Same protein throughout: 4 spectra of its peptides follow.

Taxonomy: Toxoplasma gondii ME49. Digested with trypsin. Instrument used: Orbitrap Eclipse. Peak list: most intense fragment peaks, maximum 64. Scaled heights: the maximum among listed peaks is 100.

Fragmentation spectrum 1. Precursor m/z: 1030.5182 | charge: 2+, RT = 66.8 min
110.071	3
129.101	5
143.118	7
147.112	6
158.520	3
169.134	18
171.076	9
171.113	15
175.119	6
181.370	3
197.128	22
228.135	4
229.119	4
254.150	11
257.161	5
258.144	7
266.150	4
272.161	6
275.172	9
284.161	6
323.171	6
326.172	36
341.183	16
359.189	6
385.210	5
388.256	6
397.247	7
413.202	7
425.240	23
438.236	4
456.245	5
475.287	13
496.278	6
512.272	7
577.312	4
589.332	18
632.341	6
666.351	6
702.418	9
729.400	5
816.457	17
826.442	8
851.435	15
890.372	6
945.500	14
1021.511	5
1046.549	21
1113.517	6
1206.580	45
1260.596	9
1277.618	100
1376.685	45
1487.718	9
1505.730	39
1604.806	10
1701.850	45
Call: VATSPVEVAC(cam)TENLNSLQK, probability 0.99
Peak identities:
110.071	3	?
129.101	5	y1-H2O+
143.118	7	a2+
147.112	6	y1+
158.520	3	?
169.134	18	int. PV-CO
171.076	9	?
171.113	15	b2+
175.119	6	?
181.370	3	?
197.128	22	int. PV
228.135	4	int. NL
229.119	4	int. VE
254.150	11	b3-H2O+
257.161	5	y2-H2O+
258.144	7	y2-NH3+
266.150	4	int. SPV-H2O
272.161	6	b3+
275.172	9	y2+
284.161	6	int. SPV
323.171	6	?
326.172	36	int. PVE
341.183	16	b4-H2O+
359.189	6	b4+
385.210	5	int. TSPV
388.256	6	y3+
397.247	7	?
413.202	7	int. SPVE
425.240	23	int. PVEV
438.236	4	b5-H2O+
456.245	5	b5+
475.287	13	y4+
496.278	6	int. PVEVA
512.272	7	?
577.312	4	?
589.332	18	y5+
632.341	6	?
666.351	6	b7-H2O+
702.418	9	y6+
729.400	5	?
816.457	17	y7+
826.442	8	?
851.435	15	y15++
890.372	6	?
945.500	14	y8+
1021.511	5	parent-H2O++
1046.549	21	y9+
1113.517	6	?
1206.580	45	y10+
1260.596	9	y11-NH3+
1277.618	100	y11+
1376.685	45	y12+
1487.718	9	y13-H2O+
1505.730	39	y13+
1604.806	10	y14+
1701.850	45	y15+

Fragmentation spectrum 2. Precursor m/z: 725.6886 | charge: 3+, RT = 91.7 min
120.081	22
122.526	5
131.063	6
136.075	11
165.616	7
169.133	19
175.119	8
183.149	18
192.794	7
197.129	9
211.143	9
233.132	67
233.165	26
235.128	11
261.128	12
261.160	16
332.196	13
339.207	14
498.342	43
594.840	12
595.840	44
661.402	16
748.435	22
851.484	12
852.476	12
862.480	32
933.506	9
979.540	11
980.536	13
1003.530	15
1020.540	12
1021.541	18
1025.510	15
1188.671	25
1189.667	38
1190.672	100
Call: FLAFSETETESANSYPLLR, probability 0.90
Peak identities:
120.081	22	F immonium
122.526	5	?
131.063	6	?
136.075	11	Y immonium
165.616	7	?
169.133	19	?
175.119	8	y1+
183.149	18	?
192.794	7	?
197.129	9	?
211.143	9	?
233.132	67	?
233.165	26	a2+
235.128	11	?
261.128	12	?
261.160	16	b2+
332.196	13	b3+
339.207	14	?
498.342	43	y4+
594.840	12	?
595.840	44	?
661.402	16	y5+
748.435	22	y6+
851.484	12	?
852.476	12	?
862.480	32	y7+
933.506	9	y8+
979.540	11	?
980.536	13	?
1003.530	15	y9-NH3+
1020.540	12	y9+
1021.541	18	?
1025.510	15	?
1188.671	25	?
1189.667	38	?
1190.672	100	?

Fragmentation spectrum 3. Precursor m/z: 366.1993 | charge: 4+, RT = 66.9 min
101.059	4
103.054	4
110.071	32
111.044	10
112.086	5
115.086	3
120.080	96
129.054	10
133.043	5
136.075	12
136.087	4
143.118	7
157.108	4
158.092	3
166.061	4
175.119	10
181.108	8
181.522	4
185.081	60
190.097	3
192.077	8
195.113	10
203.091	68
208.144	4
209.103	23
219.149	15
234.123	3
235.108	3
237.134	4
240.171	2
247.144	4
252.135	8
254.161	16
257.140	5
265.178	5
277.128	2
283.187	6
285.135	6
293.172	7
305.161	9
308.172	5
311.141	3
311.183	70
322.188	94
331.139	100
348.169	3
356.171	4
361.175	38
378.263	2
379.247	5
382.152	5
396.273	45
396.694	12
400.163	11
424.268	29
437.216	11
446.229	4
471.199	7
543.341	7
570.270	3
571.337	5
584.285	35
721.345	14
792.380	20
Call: RPGLFVAHFDFR, probability 0.99
Peak identities:
101.059	4	?
103.054	4	?
110.071	32	H immonium
111.044	10	?
112.086	5	R-NH3 immonium
115.086	3	?
120.080	96	F immonium
129.054	10	?
133.043	5	?
136.075	12	?
136.087	4	?
143.118	7	?
157.108	4	y1-H2O+
158.092	3	y1-NH3+
166.061	4	?
175.119	10	y1+
181.108	8	int. AH-CO
181.522	4	?
185.081	60	?
190.097	3	?
192.077	8	?
195.113	10	?
203.091	68	?
208.144	4	?
209.103	23	int. AH
219.149	15	int. FV-CO
234.123	3	?
235.108	3	?
237.134	4	b2-NH3+
240.171	2	?
247.144	4	int. FV
252.135	8	?
254.161	16	b2+
257.140	5	int. HF-CO
265.178	5	?
277.128	2	?
283.187	6	a3+
285.135	6	int. HF
293.172	7	b3-H2O+
305.161	9	y2-NH3+
308.172	5	int. VAH
311.141	3	?
311.183	70	b3+
322.188	94	y2+
331.139	100	?
348.169	3	?
356.171	4	int. AHF
361.175	38	y5++
378.263	2	?
379.247	5	?
382.152	5	?
396.273	45	a4+
396.694	12	y6++
400.163	11	int. HFD
424.268	29	b4+
437.216	11	y3+
446.229	4	y7++
471.199	7	int. AHFD
543.341	7	a5+
570.270	3	?
571.337	5	b5+
584.285	35	y4+
721.345	14	y5+
792.380	20	y6+

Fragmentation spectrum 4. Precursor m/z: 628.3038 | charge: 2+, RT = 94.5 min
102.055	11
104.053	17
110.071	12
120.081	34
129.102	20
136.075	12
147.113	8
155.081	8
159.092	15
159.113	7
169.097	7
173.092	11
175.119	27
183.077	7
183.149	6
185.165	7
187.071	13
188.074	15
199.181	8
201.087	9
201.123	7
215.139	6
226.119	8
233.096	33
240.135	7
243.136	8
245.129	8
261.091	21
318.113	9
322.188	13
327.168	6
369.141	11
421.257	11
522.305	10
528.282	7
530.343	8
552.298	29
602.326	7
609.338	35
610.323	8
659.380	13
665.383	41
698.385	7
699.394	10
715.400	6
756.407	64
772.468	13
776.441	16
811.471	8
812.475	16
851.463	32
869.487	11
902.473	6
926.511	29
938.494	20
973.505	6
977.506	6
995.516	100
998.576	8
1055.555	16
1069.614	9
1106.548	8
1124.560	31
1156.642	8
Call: MEGSWLMVFR, probability 0.99
Peak identities:
102.055	11	E immonium
104.053	17	M immonium
110.071	12	?
120.081	34	F immonium
129.102	20	?
136.075	12	?
147.113	8	?
155.081	8	?
159.092	15	W immonium
159.113	7	?
169.097	7	?
173.092	11	?
175.119	27	y1+
183.077	7	?
183.149	6	?
185.165	7	?
187.071	13	int. EG
188.074	15	?
199.181	8	?
201.087	9	?
201.123	7	?
215.139	6	?
226.119	8	?
233.096	33	a2+
240.135	7	?
243.136	8	?
245.129	8	?
261.091	21	b2+
318.113	9	b3+
322.188	13	y2+
327.168	6	?
369.141	11	?
421.257	11	y3+
522.305	10	?
528.282	7	?
530.343	8	?
552.298	29	y4+
602.326	7	?
609.338	35	?
610.323	8	?
659.380	13	?
665.383	41	y5+
698.385	7	?
699.394	10	?
715.400	6	?
756.407	64	?
772.468	13	?
776.441	16	?
811.471	8	?
812.475	16	?
851.463	32	y6+
869.487	11	?
902.473	6	?
926.511	29	?
938.494	20	y7+
973.505	6	?
977.506	6	y8-H2O+
995.516	100	y8+
998.576	8	?
1055.555	16	?
1069.614	9	?
1106.548	8	y9-H2O+
1124.560	31	y9+
1156.642	8	?

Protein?
Gpi16 subunit, GPI transamidase component protein (TGME49_308000, S8EMW6).

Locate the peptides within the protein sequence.
RPGLFVAHFDFR (77-88), VATSPVEVACTENLNSLQK (243-261), FLAFSETETESANSYPLLR (290-308), MEGSWLMVFR (498-507).

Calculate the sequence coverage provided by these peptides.
8% coverage, from 60 of 766 residues.